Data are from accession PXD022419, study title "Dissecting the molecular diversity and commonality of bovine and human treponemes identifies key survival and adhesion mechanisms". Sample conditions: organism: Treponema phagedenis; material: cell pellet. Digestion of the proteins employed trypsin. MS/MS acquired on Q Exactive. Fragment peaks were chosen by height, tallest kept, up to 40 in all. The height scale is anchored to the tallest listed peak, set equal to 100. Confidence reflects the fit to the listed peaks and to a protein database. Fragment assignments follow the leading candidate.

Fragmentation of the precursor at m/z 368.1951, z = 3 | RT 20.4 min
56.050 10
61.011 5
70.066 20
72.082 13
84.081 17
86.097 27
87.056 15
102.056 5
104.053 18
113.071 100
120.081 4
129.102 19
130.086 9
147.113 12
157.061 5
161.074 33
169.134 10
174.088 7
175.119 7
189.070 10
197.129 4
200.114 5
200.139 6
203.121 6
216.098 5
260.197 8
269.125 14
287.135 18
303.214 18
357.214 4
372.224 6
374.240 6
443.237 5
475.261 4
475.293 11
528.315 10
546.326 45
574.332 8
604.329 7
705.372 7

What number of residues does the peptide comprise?
Number of residues: 10.

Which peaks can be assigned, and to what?
70.07  immonium P
72.08  immonium V
84.08  immonium K-NH3
87.06  a1
104.05  immonium M
174.09  a2
175.12  y1
303.21  y2
475.26  y4
574.33  y5
705.37  y6

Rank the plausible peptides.
1) NSPVMVGDKR, 99%